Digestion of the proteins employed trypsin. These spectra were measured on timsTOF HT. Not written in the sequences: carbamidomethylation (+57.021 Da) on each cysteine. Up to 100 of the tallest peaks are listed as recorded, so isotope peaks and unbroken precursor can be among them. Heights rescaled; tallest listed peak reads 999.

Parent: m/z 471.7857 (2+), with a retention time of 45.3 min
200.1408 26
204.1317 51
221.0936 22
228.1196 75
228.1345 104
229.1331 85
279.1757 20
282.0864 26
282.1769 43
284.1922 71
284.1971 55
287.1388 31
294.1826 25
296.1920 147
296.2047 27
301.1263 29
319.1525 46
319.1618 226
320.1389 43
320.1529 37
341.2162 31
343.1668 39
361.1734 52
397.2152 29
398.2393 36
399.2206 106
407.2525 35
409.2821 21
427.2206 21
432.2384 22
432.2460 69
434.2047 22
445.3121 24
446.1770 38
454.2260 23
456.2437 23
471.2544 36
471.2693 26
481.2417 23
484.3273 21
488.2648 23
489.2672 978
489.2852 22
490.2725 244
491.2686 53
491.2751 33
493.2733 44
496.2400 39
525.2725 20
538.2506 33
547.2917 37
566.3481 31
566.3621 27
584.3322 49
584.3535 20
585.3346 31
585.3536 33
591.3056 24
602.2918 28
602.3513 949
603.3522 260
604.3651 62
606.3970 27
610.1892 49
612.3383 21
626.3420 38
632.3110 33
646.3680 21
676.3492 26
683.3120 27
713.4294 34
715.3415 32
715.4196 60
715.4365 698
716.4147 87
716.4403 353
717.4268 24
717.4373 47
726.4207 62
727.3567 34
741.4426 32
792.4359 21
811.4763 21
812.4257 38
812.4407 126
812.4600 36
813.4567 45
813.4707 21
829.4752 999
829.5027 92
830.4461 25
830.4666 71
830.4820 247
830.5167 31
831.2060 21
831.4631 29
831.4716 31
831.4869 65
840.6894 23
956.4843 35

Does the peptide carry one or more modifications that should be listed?
The answer is no.

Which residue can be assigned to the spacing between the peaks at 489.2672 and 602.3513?
The distance between the peaks is 113.0841, which fits the residue mass of leucine or isoleucine (L/I), 113.0841.

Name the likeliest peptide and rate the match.
INILGLDGK
Chance of being right: 0.99
Could also be: none

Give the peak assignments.
  200.1408 a2
  204.1317 y2
  228.1345 b2
  284.1971 internal ILG
  319.1618 y3
  341.2162 b3
  398.2393 internal NILG
  432.2460 y4
  489.2672 y5
  490.2725 y5 isotope
  491.2751 y5 2nd isotope
  602.3513 y6
  603.3522 y6 isotope
  606.3970 b6-H2O
  715.4365 y7
  716.4403 y7 isotope
  717.4373 y7 2nd isotope
  829.4752 y8